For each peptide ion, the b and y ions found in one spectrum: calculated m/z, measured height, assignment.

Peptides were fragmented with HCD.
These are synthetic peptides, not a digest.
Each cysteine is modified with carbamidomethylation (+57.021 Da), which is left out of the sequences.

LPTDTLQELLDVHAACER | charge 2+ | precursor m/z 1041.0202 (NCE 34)
175.119 100 y1
211.144 11 b2
427.219 31 b4
528.266 15 b5
535.229 12 y4
606.266 25 y5
743.325 21 y6
842.394 39 y7
898.452 14 b8
957.421 33 y8
1070.505 19 y9
1183.589 21 y10
1312.631 24 y11
1440.690 56 y12

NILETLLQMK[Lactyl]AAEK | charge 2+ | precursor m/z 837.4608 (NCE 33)
147.113 13 y1
228.134 100 b2
276.155 11 y2
341.218 47 b3
347.193 17 y3
418.230 40 y4
470.261 11 b4
495.768 2 y8 2+
571.309 9 b5
618.346 37 y5
664.368 2 b11 2+
684.393 8 b6
749.386 42 y6
780.439 1 y13 2+
797.477 3 b7
877.445 38 y7
990.529 64 y8
1056.576 2 b9
1103.613 25 y9
1204.661 41 y10
1333.703 36 y11
1446.787 29 y12

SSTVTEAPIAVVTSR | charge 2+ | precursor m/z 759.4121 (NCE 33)
175.071 1 b2
175.119 7 y1
262.151 2 y2
276.119 7 b3
363.199 4 y3
375.187 2 b4
421.758 3 y8 2+
457.277 1 y9 2+
462.267 7 y4
476.235 3 b5
561.336 4 y5
605.278 1 b6
632.373 6 y6
676.315 1 b7
745.457 3 y7
842.509 100 y8
913.547 45 y9
1042.589 33 y10
1056.557 1 b11
1143.637 69 y11
1242.705 7 y12
1343.753 1 y13

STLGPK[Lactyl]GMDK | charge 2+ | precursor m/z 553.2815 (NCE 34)
147.113 9 y1
189.087 21 b2
262.140 6 y2
302.171 1 b3
359.193 3 b4
374.189 25 y6 2+
393.180 4 y3
402.700 14 y7 2+
450.202 28 y4
459.242 12 y8 2+
650.318 10 y5
747.371 45 y6
804.392 100 y7
917.476 34 y8
1018.524 1 y9

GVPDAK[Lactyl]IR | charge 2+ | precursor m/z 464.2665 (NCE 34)
157.097 6 b2
175.119 13 y1
288.203 7 y2
377.211 5 b7 2+
386.222 62 y6 2+
488.319 11 y3
559.356 63 y4
674.383 100 y5
771.436 46 y6